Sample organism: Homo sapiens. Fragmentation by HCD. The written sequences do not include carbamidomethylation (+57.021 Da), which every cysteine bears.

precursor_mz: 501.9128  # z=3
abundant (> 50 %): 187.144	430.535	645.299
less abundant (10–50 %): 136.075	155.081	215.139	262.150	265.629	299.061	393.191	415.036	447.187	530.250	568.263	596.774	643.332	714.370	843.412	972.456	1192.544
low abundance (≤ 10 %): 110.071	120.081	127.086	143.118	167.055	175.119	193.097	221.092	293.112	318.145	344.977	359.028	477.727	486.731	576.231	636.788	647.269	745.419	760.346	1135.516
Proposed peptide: TLPGYEEALHMSR (very high, 99%)
Theoretical neutral mass: 1502.7188 Da | Precursor mass error: -1.5 ppm | Explained intensity: 88% | Bond coverage: 11 of 12 | Protein match: Transmembrane protein 52B (TMEM52B, Q4KMG9) | Position in protein: 134-146
Fragment assignments: H immonium (110.071); int(PG-CO) (127.086); Y immonium (136.075); int(PG) (155.081); y1 (175.119); a2 (187.144); int(GY-CO) (193.097); b2 (215.139); int(GY) (221.092); y2 (262.150); y4++ (265.629); int(YE) (293.112); int(PGY) (318.145); y3 (393.191); y11+++ (430.535); int(PGYE) (447.187); y8-H2O++ (477.727); y8++ (486.731); y4 (530.250); y9++ (568.263); int(PGYEE) (576.231); y10++ (596.774); y11-NH3++ (636.788); y5 (643.332); y11++ (645.299); int(PGYEEA) (647.269); y6 (714.370); y7 (843.412); y8 (972.456); y9 (1135.516); y10 (1192.544)